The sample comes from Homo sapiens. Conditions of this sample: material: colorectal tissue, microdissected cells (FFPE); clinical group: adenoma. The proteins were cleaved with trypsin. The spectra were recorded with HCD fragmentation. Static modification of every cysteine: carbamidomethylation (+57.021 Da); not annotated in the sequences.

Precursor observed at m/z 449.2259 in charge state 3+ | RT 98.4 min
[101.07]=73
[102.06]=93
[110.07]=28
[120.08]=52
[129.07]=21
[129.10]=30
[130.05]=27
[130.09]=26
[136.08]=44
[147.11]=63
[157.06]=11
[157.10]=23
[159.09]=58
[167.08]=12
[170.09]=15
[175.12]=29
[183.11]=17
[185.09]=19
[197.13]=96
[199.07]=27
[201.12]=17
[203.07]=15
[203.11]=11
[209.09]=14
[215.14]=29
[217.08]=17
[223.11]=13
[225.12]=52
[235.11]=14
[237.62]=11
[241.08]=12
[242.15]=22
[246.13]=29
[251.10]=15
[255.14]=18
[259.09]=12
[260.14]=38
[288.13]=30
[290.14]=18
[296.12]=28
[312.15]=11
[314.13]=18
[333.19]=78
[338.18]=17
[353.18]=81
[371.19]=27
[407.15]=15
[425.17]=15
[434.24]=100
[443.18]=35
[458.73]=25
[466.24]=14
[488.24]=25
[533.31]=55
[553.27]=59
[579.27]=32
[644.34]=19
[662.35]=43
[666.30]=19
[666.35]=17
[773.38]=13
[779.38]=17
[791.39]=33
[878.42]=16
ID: ELQPSEEVTWK
Confidence: near certain
Mods: none | Elemental formula: C60H92N14O21 | Matched intensity: 63% | Cleavages seen: 8 of 10 | Protein match: NADH dehydrogenase [ubiquinone] 1 beta subcomplex subunit 1 (NDUFB1, O75438) | Location: 48-58 | Taxon: Homo sapiens | Neutral mass: 1344.656 Da | Order taken from the database: E1-Q3
Ions assigned: 434.24 (y(3)) | 102.06 (a(1)) | 353.18 (b(3)-H2O) | 333.19 (y(2)) | 101.07 (immonium Q) | 147.11 (y(1)) | 159.09 (immonium W) | 533.31 (y(4)) | 225.12 (b(2)-H2O) | 662.35 (y(5)) | 260.14 (internal TW-CO) | 443.18 (internal PSEE) | 791.39 (y(6)) | 288.13 (internal TW) | 129.10 (y(1)-H2O) | 215.14 (a(2)) | 296.12 (internal PSE-H2O) | 371.19 (b(3)) | 199.07 (internal SE-H2O) | 130.09 (y(1)-NH3) | 488.24 (y(8)^2+) | 157.10 (internal PS-CO) | 242.15 (internal LQ) | 185.09 (internal PS) | 644.34 (y(5)-H2O) | 314.13 (internal PSE) | 201.12 (internal VT) | 183.11 (internal VT-H2O) | 217.08 (internal SE) | 878.42 (y(7)) | 773.38 (y(6)-H2O) | 167.08 (internal PS-H2O) | 259.09 (internal EE) | 241.08 (internal EE-H2O)